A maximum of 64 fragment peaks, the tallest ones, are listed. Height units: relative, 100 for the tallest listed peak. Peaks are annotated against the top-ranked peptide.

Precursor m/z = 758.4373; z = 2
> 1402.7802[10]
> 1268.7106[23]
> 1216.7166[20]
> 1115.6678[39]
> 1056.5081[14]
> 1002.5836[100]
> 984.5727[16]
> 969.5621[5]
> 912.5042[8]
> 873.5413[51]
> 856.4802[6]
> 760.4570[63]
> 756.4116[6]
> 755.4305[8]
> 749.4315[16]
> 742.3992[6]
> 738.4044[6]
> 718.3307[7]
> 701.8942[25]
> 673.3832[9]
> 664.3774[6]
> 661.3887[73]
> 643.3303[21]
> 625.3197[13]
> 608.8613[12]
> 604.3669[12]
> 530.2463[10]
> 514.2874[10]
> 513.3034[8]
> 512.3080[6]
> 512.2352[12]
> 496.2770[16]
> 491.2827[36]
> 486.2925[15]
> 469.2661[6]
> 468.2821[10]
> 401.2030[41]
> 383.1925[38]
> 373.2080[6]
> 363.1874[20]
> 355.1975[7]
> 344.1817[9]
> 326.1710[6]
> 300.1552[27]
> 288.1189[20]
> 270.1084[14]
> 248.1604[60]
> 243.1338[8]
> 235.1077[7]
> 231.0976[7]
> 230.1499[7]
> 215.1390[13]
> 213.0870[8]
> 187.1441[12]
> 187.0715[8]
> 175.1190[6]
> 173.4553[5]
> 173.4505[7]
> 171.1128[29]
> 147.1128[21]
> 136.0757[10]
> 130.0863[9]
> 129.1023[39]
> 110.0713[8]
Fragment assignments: 147.1128: y_1, 248.1604: y_2, 363.1874: y_3, 491.2827: y_4, 604.3669: y_5, 661.3887: y_6, 760.4570: y_7, 873.5413: y_8, 1002.5836: y_9, 1115.6678: y_10, 1216.7166: y_11, 608.8613: y_11++, 673.3832: y_12++, 1402.7802: y_13, 701.8942: y_13++, 171.1128: b_2, 300.1552: b_3, 401.2030: b_4, 514.2874: b_5, 643.3303: b_6, 756.4116: b_7, 912.5042: b_9, 1268.7106: b_12, 129.1023: y_1-H2O, 130.0863: y_1-NH3, 230.1499: y_2-H2O, 984.5727: y_9-H2O, 664.3774: y_12-H2O++, 383.1925: b_4-H2O, 496.2770: b_5-H2O, 625.3197: b_6-H2O, 738.4044: b_7-H2O, 373.2080: a_4, 486.2925: a_5, 749.4315: precursor-H2O++, 187.0715: internal GE, 187.1441: internal TI-CO, 213.0870: internal ET-H2O, 215.1390: internal TI, 231.0976: internal ET, 243.1338: internal IE, 270.1084: internal GET-H2O, 288.1189: internal GET, 326.1710: internal ETI-H2O, 344.1817: internal ETI
ID: IGETIEIVGIKDTK
Probability correct: 0.99
Precursor mass error: +2.9 ppm | Intensity explained: 87% | Backbone bonds with an ion: 13 of 13 | Species: Sulfurospirillum multivorans | Observed mass: 1514.860 Da

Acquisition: Organisms in this study: Sulfurospirillum multivorans and Sulfurospirillum cavolei NBRC 109482. Recorded for this sample: material: cells; extract: crude extract, short SDS gel cleanup. Peptides were generated by digestion with trypsin. Mass spectrometer Orbitrap Fusion, fragmentation HCD.